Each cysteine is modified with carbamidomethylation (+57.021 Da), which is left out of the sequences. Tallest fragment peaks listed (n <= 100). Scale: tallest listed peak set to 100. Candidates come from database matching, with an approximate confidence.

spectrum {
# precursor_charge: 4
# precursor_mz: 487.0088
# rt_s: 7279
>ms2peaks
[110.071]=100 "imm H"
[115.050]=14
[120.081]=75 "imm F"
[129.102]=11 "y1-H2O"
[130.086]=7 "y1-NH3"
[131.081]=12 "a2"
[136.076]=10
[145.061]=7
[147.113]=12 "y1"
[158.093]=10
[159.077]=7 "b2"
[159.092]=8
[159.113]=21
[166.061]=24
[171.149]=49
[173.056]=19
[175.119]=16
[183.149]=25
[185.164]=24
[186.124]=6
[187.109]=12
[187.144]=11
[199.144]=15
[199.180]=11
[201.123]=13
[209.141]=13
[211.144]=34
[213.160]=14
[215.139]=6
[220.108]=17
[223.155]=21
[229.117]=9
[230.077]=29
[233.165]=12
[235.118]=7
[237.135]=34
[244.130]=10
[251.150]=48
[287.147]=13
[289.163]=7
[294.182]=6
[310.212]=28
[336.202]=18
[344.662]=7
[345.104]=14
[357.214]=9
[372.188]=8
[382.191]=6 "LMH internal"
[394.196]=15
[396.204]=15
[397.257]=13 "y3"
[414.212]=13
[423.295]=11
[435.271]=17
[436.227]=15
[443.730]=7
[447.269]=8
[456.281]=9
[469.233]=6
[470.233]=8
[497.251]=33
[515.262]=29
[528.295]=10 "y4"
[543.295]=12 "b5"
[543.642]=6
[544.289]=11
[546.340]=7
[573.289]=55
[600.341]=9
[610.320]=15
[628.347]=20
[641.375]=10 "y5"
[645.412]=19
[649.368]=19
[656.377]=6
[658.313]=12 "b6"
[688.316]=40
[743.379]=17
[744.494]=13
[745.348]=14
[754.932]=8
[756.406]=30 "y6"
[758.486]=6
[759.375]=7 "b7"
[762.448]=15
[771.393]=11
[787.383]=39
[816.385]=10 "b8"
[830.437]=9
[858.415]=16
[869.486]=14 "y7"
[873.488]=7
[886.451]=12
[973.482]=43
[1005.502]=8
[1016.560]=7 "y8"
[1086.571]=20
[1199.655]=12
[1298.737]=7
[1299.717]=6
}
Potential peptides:
  ASDLRDTGIFLDLMHLK | 99%
Formula: C86H141N23O26S | Precursor error: -4.0 ppm | Matched intensity: 21% | Bonds covered: 12 of 16 | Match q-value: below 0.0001 | From protein: X-ray repair cross-complementing protein 6 (Xrcc6, P23475) | Position in protein: 188-204 | Organism: Mus musculus | Order taken from the database: A1-S2, D3-R5, H15-L16
Further peaks fit a co-eluting peptide: VVVHPLVLLSVVDHFNR [z=4] - y1 175.119; b2 199.144; y2 289.163; b4 435.271; y3 436.227; y4 573.289; b6 645.412; y5 688.316; y6 787.383; y7 886.451; y8 973.482; y9 1086.571; y10 1199.655

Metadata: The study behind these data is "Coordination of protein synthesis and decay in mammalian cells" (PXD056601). Origin (species): Mus musculus. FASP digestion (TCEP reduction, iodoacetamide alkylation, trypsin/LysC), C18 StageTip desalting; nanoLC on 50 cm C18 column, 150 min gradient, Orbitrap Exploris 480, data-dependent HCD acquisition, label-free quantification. enzyme=trypsin. The instrument in this experiment was Orbitrap Exploris 480; ions were fragmented by HCD.